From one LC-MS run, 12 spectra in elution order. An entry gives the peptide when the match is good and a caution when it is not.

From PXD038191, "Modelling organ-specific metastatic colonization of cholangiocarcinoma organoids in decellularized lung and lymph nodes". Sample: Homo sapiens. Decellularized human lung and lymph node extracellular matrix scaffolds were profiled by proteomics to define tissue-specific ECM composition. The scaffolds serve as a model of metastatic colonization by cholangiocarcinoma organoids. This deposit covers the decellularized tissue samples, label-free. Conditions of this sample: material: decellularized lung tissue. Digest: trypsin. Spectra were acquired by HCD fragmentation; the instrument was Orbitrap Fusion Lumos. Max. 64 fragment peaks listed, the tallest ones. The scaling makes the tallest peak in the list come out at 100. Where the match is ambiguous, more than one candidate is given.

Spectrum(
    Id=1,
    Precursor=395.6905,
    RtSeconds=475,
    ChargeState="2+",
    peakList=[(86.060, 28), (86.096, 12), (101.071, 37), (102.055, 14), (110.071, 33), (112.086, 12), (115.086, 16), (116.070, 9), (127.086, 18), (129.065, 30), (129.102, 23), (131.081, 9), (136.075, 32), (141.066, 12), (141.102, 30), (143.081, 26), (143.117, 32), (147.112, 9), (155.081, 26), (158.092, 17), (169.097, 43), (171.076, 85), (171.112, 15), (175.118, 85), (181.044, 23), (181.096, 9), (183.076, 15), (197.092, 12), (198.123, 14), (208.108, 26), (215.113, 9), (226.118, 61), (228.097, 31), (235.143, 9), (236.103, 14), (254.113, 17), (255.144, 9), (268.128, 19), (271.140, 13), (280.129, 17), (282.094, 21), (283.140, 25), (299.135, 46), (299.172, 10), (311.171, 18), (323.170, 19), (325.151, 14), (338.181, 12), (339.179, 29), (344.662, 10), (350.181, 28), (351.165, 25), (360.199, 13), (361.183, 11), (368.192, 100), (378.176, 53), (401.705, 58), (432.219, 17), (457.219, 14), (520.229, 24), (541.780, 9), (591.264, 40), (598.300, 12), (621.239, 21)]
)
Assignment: TPAC(+57.02)AGGR at M+1 90%
Theoretical neutral mass: 788.3599 Da
From protein: Interleukin-17D (IL17D, Q8TAD2)
Fragment assignments: 112.086: imm R-NH3, 158.092: y_1-NH3, 171.112: a_2, 175.118: y_1, 181.096: b_2-H2O, 215.113: y_2-NH3, 344.662: y_7 2+, 360.199: y_4, 520.229: y_5, 591.264: y_6

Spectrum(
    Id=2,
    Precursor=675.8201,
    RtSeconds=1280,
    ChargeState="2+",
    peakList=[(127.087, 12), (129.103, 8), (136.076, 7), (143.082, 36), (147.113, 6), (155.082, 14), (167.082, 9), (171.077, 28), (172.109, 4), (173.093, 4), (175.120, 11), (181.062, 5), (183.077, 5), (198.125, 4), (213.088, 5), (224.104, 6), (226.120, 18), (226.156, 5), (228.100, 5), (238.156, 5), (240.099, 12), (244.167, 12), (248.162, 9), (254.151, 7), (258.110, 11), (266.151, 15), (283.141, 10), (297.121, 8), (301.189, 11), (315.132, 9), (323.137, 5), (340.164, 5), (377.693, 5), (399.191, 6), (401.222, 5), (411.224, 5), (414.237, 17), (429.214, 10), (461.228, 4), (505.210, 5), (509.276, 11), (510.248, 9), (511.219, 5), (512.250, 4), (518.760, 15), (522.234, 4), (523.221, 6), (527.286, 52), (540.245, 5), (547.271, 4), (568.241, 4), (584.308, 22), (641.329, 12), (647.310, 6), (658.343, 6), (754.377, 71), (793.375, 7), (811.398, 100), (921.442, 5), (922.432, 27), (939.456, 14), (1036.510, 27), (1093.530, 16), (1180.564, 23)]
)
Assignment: GP(+15.99)SGPQGP(+15.99)GGP(+15.99)P(+15.99)GPK 90%
Theoretical neutral mass: 1349.6212 Da
Precursor mass error: +3.3 ppm
From protein: Collagen alpha-1(I) chain (COL1A1, P02452)
Fragment assignments: 127.087: internal-GP-CO, 129.103: y_1-H2O, 143.082: a_2, 147.113: y_1, 155.082: internal-GP, 171.077: b_2, 198.125: internal-PQ-CO, 226.120: internal-PQ, 226.156: y_2-H2O, 228.100: internal-GP(+15.99)G, 240.099: b_3-H2O, 244.167: y_2, 258.110: b_3, 283.141: internal-GPQ, 297.121: b_4-H2O, 301.189: y_3, 315.132: b_4, 340.164: internal-GPQG, 377.693: y_8 2+, 414.237: y_4, 510.248: y_11-NH3 2+, 511.219: internal-P(+15.99)GGP(+15.99)P(+15.99)G, 512.250: a_6, 518.760: y_11 2+, 522.234: b_6-H2O, 523.221: b_6-NH3, 527.286: y_5, 540.245: b_6, 547.271: y_12 2+, 584.308: y_6, 641.329: y_7, 647.310: y_14 2+, 754.377: y_8, 811.398: y_9, 922.432: y_10-NH3, 939.456: y_10, 1036.510: y_11, 1093.530: y_12, 1180.564: y_13

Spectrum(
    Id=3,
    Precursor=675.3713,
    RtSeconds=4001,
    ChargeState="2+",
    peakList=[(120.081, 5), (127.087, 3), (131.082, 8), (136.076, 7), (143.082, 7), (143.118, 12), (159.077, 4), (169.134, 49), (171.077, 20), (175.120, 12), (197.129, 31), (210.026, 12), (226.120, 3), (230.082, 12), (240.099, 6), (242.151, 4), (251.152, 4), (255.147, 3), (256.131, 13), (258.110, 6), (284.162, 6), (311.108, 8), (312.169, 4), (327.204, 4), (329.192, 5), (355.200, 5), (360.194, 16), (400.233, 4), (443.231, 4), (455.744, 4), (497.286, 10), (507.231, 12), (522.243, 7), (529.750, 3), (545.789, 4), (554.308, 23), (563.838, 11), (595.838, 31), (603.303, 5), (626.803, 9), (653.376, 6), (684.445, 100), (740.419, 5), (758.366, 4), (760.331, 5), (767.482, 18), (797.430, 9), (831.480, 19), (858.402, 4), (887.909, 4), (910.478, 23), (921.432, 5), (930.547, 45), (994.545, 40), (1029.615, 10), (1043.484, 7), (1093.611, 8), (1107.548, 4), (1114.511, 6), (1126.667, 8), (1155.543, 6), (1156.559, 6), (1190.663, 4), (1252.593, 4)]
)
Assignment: SAPVYM(+15.99)PTVVLR at M+1 99%
Theoretical neutral mass: 1347.7221 Da
From protein: Interleukin-17D (IL17D, Q8TAD2)
Fragment assignments: 131.082: a_2, 136.076: imm Y, 159.077: b_2, 175.120: y_1, 256.131: b_3, 327.204: a_4, 355.200: b_4, 360.194: internal-PVY, 507.231: internal-PVYM(+15.99), 563.838: y_10-CH4SO 2+, 595.838: y_10 2+, 684.445: y_6, 767.482: y_7-CH4SO, 831.480: y_7, 930.547: y_8-CH4SO, 994.545: y_8, 1029.615: y_9-CH4SO, 1093.611: y_9, 1126.667: y_10-CH4SO, 1190.663: y_10

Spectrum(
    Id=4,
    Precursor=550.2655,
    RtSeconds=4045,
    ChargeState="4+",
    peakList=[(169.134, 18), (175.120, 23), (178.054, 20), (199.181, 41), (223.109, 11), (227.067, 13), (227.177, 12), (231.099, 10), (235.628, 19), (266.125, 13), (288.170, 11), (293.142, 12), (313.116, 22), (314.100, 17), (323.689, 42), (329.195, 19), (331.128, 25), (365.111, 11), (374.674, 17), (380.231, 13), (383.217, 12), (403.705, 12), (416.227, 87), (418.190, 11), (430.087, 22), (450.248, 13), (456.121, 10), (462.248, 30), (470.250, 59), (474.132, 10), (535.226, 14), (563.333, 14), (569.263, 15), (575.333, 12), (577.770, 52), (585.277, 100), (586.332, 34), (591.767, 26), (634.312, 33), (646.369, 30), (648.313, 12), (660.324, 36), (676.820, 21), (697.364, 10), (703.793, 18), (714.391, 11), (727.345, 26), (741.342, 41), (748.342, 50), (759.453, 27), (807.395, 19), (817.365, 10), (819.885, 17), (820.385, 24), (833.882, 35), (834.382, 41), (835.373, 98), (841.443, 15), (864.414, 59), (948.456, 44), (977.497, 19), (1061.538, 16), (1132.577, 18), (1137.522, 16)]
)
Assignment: EN(+0.98)SC(+57.02)PVGAHIAILSYN(+0.98)SHAR 80%
Fragment assignments: 175.120: y_1, 227.067: b_2-H2O, 235.628: y_4 2+, 266.125: internal-GAH, 293.142: y_5 2+, 314.100: b_3-H2O, 374.674: y_6 2+, 383.217: y_3, 418.190: y_7 2+, 462.248: internal-PVGAH, 470.250: y_4, 474.132: b_4-H2O, 575.333: internal-PVGAHI, 585.277: y_5, 748.342: y_6, 807.395: b_15 2+, 817.365: y_7-H2O, 835.373: y_7, 948.456: y_8, 977.497: y_18 2+, 1061.538: y_9, 1132.577: y_10

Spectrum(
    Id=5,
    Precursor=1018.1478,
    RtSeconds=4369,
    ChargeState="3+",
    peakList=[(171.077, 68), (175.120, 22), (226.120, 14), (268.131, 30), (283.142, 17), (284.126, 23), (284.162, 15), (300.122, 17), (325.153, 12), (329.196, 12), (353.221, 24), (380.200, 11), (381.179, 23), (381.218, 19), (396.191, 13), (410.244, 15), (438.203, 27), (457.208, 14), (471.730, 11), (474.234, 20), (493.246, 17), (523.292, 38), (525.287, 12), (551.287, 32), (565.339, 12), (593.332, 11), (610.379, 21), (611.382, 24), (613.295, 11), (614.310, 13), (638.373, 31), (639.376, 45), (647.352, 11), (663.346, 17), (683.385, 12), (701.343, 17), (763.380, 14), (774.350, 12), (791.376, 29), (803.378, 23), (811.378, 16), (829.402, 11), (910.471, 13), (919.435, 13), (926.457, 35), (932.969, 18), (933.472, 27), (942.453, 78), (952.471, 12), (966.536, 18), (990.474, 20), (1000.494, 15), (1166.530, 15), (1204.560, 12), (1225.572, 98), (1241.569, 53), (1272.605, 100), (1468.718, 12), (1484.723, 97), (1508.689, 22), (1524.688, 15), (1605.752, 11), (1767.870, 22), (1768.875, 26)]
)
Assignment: GLP(+15.99)GPPGAP(+15.99)GPQGFQGPPGEPGEP(+15.99)GASGPMGPR 30%
Fragment assignments: 175.120: y_1, 226.120: internal-PGA, 268.131: internal-P(+15.99)GP, 283.142: internal-GPQ, 284.126: internal-PGE, 284.162: b_3, 300.122: internal-GEP(+15.99), 329.196: y_3, 381.179: internal-PPGE, 381.218: internal-LP(+15.99)GP, 396.191: internal-P(+15.99)GPQ, 438.203: internal-PGEPG, 471.730: y_10 2+, 493.246: internal-P(+15.99)GPPGA, 613.295: y_13 2+, 614.310: y_6, 663.346: b_8, 701.343: y_7, 803.378: y_17 2+, 829.402: y_9, 942.453: y_10, 1225.572: y_13, 1508.689: y_16, 1605.752: y_17

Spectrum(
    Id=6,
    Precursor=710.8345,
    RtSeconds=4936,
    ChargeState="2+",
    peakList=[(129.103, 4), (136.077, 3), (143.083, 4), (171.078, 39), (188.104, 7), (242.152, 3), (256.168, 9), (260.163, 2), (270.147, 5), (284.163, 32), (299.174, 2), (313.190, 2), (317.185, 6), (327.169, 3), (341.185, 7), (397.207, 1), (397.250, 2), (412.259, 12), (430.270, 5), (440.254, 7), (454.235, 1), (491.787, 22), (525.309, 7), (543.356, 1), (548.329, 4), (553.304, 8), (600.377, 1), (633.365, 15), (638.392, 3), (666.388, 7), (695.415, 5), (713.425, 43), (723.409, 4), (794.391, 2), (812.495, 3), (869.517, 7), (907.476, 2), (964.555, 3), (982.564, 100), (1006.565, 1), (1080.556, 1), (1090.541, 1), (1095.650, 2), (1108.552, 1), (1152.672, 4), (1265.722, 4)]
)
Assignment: TRPEFYLNSYM 35%
Fragment assignments: 136.077: imm Y, 454.235: b_7 2+, 794.391: b_6, 907.476: b_7, 1090.541: b_9-H2O, 1108.552: b_9

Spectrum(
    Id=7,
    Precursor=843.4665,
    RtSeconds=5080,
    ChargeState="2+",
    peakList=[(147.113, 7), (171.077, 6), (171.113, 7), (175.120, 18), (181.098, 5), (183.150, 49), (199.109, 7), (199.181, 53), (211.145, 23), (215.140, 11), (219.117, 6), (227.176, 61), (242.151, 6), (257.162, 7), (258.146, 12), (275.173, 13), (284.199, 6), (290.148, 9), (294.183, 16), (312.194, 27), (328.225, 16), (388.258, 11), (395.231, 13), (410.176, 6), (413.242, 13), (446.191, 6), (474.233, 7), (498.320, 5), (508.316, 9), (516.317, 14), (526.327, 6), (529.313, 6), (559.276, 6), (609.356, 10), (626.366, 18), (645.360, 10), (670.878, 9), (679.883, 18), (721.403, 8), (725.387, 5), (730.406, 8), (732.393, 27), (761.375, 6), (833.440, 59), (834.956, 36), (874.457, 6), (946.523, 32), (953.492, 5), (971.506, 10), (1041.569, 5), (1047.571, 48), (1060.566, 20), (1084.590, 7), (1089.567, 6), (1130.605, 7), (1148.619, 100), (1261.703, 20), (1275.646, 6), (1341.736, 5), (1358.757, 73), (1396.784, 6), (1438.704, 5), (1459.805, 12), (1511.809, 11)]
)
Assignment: RLGALN(+0.98)SSLQLLEDR 30%
Fragment assignments: 175.120: y_1, 290.148: y_2, 626.366: b_6, 645.360: y_5, 834.956: parent-NH3 2+, 1041.569: b_10, 1060.566: y_9, 1396.784: b_13, 1511.809: b_14

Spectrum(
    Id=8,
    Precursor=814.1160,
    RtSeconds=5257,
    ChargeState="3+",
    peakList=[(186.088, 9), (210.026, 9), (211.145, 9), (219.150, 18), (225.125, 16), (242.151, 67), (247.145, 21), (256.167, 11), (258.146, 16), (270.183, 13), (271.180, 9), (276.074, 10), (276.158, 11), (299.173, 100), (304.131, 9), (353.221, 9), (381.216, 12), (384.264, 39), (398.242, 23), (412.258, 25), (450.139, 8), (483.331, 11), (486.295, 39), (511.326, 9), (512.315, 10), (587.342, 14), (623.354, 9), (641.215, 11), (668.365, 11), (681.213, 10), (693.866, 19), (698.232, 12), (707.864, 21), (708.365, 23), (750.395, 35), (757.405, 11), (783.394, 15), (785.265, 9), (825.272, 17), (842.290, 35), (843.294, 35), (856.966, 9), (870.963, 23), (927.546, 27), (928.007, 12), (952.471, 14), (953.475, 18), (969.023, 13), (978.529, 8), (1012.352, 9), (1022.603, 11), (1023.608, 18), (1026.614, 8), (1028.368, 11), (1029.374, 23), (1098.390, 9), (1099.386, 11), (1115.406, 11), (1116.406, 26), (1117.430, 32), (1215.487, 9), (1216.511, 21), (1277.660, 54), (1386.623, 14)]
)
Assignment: VFVFPRESVTDHVNLITPLEK 90%
Theoretical neutral mass: 2439.3162 Da
Precursor mass error: +4.1 ppm
From protein: Serum amyloid P-component (APCS, P02743)
Fragment assignments: 219.150: a_2, 247.145: b_2, 258.146: y_2-H2O, 276.158: y_2, 486.295: y_4, 587.342: y_5, 707.864: b_12 2+, 708.365: b_12 2+ isotope, 757.405: b_13 2+, 870.963: b_15 2+, 969.023: b_17-H2O 2+, 1277.660: b_11

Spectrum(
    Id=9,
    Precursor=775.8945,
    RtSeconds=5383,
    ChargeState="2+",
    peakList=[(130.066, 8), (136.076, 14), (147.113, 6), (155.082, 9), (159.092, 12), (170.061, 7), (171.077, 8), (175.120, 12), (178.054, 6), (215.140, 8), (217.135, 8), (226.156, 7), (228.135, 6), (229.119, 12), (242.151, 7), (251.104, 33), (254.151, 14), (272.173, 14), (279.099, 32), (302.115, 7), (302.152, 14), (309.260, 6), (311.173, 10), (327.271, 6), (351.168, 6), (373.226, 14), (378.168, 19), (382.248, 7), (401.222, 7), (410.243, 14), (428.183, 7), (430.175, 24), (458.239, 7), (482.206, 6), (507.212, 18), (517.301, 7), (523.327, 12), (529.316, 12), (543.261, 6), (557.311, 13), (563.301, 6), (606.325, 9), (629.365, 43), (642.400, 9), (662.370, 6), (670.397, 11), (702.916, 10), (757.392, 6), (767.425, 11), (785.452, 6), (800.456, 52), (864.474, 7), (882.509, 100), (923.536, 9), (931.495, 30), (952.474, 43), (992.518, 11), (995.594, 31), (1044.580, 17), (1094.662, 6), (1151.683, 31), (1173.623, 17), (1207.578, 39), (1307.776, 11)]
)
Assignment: N(+0.98)YVEIMPSVAEGIK 98%
Theoretical neutral mass: 1549.7698 Da
Precursor mass error: +3.0 ppm
From protein: Protein Wnt-3a (WNT3A, P56704)
Fragment assignments: 136.076: imm Y, 147.113: y_1, 251.104: a_2, 279.099: b_2, 378.168: b_3, 507.212: b_4, 517.301: y_5, 800.456: y_8, 931.495: y_9, 1044.580: y_10, 1173.623: y_11

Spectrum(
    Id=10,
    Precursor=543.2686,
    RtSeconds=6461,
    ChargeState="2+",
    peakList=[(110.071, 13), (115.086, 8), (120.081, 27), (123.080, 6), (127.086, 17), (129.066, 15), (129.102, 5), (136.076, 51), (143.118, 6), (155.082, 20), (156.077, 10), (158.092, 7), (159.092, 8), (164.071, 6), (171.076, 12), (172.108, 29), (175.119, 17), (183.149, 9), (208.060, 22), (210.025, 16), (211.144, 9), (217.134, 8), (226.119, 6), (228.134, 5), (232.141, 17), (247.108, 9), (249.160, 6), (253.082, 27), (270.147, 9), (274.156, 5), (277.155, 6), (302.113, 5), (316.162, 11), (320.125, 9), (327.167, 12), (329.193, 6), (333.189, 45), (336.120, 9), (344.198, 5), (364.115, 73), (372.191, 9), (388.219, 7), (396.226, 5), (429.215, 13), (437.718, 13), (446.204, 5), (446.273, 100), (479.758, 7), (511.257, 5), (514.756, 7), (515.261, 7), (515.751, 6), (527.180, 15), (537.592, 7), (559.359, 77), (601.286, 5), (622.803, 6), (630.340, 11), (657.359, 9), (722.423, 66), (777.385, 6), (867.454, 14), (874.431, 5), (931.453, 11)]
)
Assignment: GPGPM(+15.99)GLMGPR 80%
Fragment assignments: 127.086: a_2, 155.082: b_2, 158.092: y_1-NH3, 175.119: y_1, 329.193: y_3, 437.718: y_8 2+, 514.756: y_10 2+, 515.261: y_10 2+ isotope, 630.340: y_6, 867.454: y_9-CH4SO, 874.431: y_8, 931.453: y_9

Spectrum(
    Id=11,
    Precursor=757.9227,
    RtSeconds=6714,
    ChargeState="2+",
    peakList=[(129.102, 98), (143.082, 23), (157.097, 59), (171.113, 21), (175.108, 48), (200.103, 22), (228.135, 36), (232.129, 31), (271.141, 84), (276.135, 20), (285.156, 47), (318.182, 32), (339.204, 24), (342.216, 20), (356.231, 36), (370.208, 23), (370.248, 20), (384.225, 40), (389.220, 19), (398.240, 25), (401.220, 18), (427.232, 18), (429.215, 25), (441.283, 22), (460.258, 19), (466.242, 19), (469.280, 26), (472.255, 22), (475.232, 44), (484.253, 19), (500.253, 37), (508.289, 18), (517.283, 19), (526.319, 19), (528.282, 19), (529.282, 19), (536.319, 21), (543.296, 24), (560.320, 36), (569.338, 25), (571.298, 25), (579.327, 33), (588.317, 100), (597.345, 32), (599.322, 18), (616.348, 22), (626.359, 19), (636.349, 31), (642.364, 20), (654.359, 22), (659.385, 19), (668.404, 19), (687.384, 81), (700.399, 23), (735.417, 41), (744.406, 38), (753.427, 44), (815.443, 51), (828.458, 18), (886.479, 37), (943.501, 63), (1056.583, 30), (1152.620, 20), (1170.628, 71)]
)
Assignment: AAQFGLVGAAGLGGLGVG 99%
Theoretical neutral mass: 1513.8253 Da
Precursor mass error: +3.7 ppm
From protein: Elastin (ELN, P15502)
Fragment assignments: 143.082: b_2, 157.097: y_2-H2O, 175.108: y_2, 200.103: internal-GAA, 228.135: internal-VGA, 232.129: y_3, 271.141: b_3, 285.156: internal-GLGG, 318.182: internal-FGL, 475.232: b_5, 560.320: a_6, 588.317: b_6, 659.385: a_7, 687.384: b_7, 700.399: y_9, 744.406: b_8, 815.443: b_9, 828.458: y_11, 886.479: b_10, 943.501: b_11, 1056.583: b_12, 1152.620: b_14-H2O, 1170.628: b_14

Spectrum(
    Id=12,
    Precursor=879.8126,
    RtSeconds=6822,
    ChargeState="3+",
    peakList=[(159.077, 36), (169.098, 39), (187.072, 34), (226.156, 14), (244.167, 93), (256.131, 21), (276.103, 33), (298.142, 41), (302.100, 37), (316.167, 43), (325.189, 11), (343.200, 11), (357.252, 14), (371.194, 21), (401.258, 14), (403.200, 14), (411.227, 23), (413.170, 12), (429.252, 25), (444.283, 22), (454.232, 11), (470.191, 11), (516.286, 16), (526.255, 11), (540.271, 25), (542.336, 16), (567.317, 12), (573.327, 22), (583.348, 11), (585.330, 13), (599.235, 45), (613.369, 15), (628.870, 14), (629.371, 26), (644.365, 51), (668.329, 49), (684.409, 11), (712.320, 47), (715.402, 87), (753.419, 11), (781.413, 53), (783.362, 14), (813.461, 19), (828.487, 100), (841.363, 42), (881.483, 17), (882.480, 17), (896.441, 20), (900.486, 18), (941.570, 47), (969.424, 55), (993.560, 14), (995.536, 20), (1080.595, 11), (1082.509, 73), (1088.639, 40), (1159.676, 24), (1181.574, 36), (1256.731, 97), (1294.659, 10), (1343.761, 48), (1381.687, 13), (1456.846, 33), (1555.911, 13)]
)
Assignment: N(+0.98)ADPAELEQIVLSPAFILAAESLPK 95%
Theoretical neutral mass: 2636.3949 Da
Precursor mass error: +8.0 ppm
From protein: Collagen alpha-3(VI) chain (COL6A3, P12111)
Fragment assignments: 159.077: a_2, 169.098: internal-PA, 187.072: b_2, 226.156: y_2-H2O, 244.167: y_2, 256.131: internal-SPA, 298.142: internal-PAE, 302.100: b_3, 316.167: internal-PAF, 357.252: y_3, 371.194: internal-LEQ, 403.200: internal-SPAF, 411.227: internal-PAEL, 413.170: internal-DPAE, 429.252: internal-PAFI, 444.283: y_4, 470.191: b_5, 540.271: internal-PAELE, 542.336: internal-PAFIL, 573.327: y_5, 599.235: b_6, 628.870: y_12 2+, 644.365: y_6, 668.329: internal-PAELEQ, 712.320: b_7, 715.402: y_7, 828.487: y_8, 841.363: b_8, 941.570: y_9, 969.424: b_9, 1082.509: b_10, 1088.639: y_10, 1159.676: y_11, 1181.574: b_11, 1256.731: y_12, 1294.659: b_12, 1343.761: y_13, 1381.687: b_13, 1456.846: y_14, 1555.911: y_15